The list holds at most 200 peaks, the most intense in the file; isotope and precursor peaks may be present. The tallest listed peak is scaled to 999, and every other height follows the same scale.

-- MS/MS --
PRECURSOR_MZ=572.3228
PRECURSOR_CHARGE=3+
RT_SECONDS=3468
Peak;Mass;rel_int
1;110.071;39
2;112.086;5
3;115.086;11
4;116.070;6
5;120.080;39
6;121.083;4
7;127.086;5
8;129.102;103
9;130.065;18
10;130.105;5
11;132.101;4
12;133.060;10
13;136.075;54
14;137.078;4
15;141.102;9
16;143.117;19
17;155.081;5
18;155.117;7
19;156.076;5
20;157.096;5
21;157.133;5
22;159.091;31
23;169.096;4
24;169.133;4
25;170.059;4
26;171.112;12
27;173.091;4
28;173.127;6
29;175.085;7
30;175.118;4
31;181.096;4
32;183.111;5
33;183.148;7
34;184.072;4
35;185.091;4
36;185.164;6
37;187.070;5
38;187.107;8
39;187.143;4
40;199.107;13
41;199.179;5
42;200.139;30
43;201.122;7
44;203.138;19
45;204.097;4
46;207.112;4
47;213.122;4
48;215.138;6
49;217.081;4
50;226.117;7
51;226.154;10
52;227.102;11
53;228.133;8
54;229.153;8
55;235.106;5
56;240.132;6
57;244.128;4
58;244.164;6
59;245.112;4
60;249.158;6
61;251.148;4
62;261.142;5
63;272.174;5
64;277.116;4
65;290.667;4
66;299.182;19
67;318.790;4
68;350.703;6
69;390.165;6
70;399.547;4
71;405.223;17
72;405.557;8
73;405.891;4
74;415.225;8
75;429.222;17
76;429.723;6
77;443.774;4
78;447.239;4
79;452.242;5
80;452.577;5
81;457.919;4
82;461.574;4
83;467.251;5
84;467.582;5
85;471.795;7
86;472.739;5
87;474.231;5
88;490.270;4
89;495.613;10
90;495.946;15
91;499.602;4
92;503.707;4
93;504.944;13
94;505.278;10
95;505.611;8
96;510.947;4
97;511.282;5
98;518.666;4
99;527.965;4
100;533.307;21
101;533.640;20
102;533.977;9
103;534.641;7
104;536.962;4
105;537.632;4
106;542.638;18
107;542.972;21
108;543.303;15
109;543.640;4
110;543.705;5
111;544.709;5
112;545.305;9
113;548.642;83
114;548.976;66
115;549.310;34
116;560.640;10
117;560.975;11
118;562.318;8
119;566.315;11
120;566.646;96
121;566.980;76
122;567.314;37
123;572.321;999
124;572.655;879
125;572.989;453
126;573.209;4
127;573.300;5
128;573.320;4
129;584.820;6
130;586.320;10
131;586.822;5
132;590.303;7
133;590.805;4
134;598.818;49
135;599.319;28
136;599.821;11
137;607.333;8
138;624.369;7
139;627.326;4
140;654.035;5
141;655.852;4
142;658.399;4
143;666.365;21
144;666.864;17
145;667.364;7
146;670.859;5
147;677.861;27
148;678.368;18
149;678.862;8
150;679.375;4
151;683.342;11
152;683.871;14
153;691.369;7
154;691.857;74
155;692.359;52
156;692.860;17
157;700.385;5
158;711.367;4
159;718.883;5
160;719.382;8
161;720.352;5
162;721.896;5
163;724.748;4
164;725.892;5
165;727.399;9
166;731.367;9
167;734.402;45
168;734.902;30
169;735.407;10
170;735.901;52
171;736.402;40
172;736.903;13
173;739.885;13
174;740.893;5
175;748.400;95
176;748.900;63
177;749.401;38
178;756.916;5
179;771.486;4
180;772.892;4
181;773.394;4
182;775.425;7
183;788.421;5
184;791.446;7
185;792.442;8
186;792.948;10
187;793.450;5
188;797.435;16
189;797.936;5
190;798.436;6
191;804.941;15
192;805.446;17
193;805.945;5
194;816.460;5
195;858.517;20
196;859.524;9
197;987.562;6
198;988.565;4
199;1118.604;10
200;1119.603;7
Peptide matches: {"NIRGRMESIRWLLA": "99%"}
Mods: none | Formula: C75H127N25O19S | Mass error: +0.3 ppm | Residues the ladder does not order: N1-I2, G4-R5, W11-L12, L13-A14
Fragment ions: 572.321: parent 3+, 572.655: parent 3+ isotope, 572.989: parent 3+ 2nd isotope, 566.646: parent-NH3 3+, 748.400: b12-NH3 2+, 566.980: parent-NH3 3+ isotope, 691.857: b11-NH3 2+, 748.900: b12-NH3 2+ isotope, 692.359: b11-NH3 2+ isotope, 735.901: y12-NH3 2+, 598.818: b10-NH3 2+, 736.402: y12-NH3 2+ isotope, 749.401: b12-NH3 2+ 2nd isotope, 567.314: parent-NH3 3+ 2nd isotope, 159.091: W immonium, 200.139: a2, 599.319: b10-NH3 2+ isotope, 666.365: y11 2+, 858.517: y7, 299.182: b5 2+, 203.138: y2, 692.860: b11-NH3 2+ 2nd isotope, 429.222: b7 2+, 666.864: y11 2+ isotope, 805.446: b13-NH3 2+ isotope, 804.941: b13-NH3 2+, 543.303: int(SIRW), 736.903: y12-NH3 2+ 2nd isotope, 566.315: parent-H2O 3+, 599.821: b10-NH3 2+ 2nd isotope, 1118.604: y9, 792.948: y13-NH3 2+ isotope, 859.524: y7 isotope, 792.442: y13-NH3 2+, 228.133: b2, 607.333: b10 2+, 691.369: b11-H2O 2+, 667.364: y11 2+ 2nd isotope, 1119.603: y9 isotope, 429.723: b7 2+ isotope, 987.562: y8, 472.739: b8 2+, 112.086: R-NH3 immonium, 805.945: b13-NH3 2+ 2nd isotope, 793.450: y13-NH3 2+ 2nd isotope, 756.916: b12 2+, 658.399: y5, 573.320: parent 3+ 3rd isotope, 711.367: b6-NH3, 771.486: y6, 290.667: b5-NH3 2+, 988.565: y8 isotope

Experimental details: Sample: Homo sapiens. No protease digestion was performed before the peptides were measured. Instrument: LTQ Orbitrap; fragmentation: HCD.